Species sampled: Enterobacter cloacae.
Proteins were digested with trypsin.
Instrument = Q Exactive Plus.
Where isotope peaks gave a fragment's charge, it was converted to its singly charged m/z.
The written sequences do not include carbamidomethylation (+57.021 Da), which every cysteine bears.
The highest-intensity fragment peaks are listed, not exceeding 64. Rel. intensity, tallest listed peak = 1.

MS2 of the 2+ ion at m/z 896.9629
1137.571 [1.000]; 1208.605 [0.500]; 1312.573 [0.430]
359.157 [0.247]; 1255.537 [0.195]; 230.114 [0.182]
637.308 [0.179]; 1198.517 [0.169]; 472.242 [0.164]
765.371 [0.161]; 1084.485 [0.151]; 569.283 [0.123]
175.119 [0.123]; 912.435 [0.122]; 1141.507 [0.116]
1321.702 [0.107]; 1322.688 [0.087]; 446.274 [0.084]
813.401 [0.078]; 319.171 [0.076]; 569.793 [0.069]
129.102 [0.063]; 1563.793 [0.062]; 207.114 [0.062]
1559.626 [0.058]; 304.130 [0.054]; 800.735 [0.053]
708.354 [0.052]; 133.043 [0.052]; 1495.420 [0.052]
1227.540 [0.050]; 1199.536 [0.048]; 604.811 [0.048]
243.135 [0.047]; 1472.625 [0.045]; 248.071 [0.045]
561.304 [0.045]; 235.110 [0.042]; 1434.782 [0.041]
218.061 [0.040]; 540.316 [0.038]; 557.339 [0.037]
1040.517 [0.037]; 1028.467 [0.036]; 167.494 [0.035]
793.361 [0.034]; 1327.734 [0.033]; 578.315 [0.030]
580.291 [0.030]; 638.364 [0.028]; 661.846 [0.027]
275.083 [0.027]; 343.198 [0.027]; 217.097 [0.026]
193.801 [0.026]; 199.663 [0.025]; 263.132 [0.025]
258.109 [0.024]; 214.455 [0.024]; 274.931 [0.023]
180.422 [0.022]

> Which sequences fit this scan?
TQELLAPLNHDDTAVR (almost certain, 99%)

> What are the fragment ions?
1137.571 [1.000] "y10"; 1208.605 [0.500] "y11"; 1312.573 [0.430] "none"
359.157 [0.247] "b3"; 1255.537 [0.195] "none"; 230.114 [0.182] "b2"
637.308 [0.179] "none"; 1198.517 [0.169] "none"; 472.242 [0.164] "b4"
765.371 [0.161] "none"; 1084.485 [0.151] "none"; 569.283 [0.123] "y10++"
175.119 [0.123] "y1"; 912.435 [0.122] "none"; 1141.507 [0.116] "none"
1321.702 [0.107] "y12"; 1322.688 [0.087] "y12 13C"; 446.274 [0.084] "y4"
813.401 [0.078] "y7"; 319.171 [0.076] "none"; 569.793 [0.069] "y10++ 13C"
129.102 [0.063] "none"; 1563.793 [0.062] "none"; 207.114 [0.062] "none"
1559.626 [0.058] "none"; 304.130 [0.054] "none"; 800.735 [0.053] "none"
708.354 [0.052] "none"; 133.043 [0.052] "none"; 1495.420 [0.052] "none"
1227.540 [0.050] "none"; 1199.536 [0.048] "none"; 604.811 [0.048] "y11++"
243.135 [0.047] "int(EL)"; 1472.625 [0.045] "none"; 248.071 [0.045] "none"
561.304 [0.045] "y5"; 235.110 [0.042] "none"; 1434.782 [0.041] "y13"
218.061 [0.040] "none"; 540.316 [0.038] "none"; 557.339 [0.037] "none"
1040.517 [0.037] "y9"; 1028.467 [0.036] "none"; 167.494 [0.035] "none"
793.361 [0.034] "none"; 1327.734 [0.033] "none"; 578.315 [0.030] "none"
580.291 [0.030] "none"; 638.364 [0.028] "b6-H2O"; 661.846 [0.027] "none"
275.083 [0.027] "none"; 343.198 [0.027] "none"; 217.097 [0.026] "none"
193.801 [0.026] "none"; 199.663 [0.025] "none"; 263.132 [0.025] "none"
258.109 [0.024] "int(QE)"; 214.455 [0.024] "none"; 274.931 [0.023] "none"
180.422 [0.022] "none"

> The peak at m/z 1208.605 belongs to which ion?
What appears at m/z 1208.605 is y11, namely the last 11 residues (APLNHDDTAVR), charge 1+.

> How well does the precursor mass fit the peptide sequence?
The error is -0.2 ppm, given a calculated m/z of 896.9630.

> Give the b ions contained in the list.
b2, b3 and b4.